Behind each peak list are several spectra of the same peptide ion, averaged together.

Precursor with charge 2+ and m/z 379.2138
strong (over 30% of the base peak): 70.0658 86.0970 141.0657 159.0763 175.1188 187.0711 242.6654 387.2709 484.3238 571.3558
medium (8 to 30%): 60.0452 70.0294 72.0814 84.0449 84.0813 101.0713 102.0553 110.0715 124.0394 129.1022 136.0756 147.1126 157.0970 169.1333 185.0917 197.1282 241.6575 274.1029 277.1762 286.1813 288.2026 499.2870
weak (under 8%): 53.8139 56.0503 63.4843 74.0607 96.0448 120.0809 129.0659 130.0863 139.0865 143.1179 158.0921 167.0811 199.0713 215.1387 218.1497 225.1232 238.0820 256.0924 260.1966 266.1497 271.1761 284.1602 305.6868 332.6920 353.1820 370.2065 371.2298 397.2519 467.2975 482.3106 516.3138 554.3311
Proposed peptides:
1) GESPVIR 98%
Mods: none
Share of listed intensity explained: 74%
Protein: GTP cyclohydrolase 1 type 2 homolog (ybgI, P0AFP6)
Location: 70-76
Species: Escherichia coli
Labelled peaks: 60.05 -> imm. S; 70.07 -> imm. P; 72.08 -> imm. V; 84.04 -> imm. E-18; 86.10 -> imm. L/I; 102.06 -> imm. E; 157.10 -> int. SP-28; 158.09 -> y1-17; 159.08 -> a2; 167.08 -> int. SP-18; 169.13 -> int. PV-28; 175.12 -> y1; 185.09 -> int. SP; 187.07 -> b2; 197.13 -> int. PV; 242.67 -> y4^2; 256.09 -> b3-18; 266.15 -> int. SPV-18; 271.18 -> y2-17; 274.10 -> b3; 277.18 -> y5-18^2; 284.16 -> int. SPV; 286.18 -> y5^2; 288.20 -> y2; 370.21 -> parent-18^2; 387.27 -> y3; 467.30 -> y4-17; 484.32 -> y4; 554.33 -> y5-17; 571.36 -> y5

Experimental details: Biological source: Escherichia coli. Fragmented by HCD.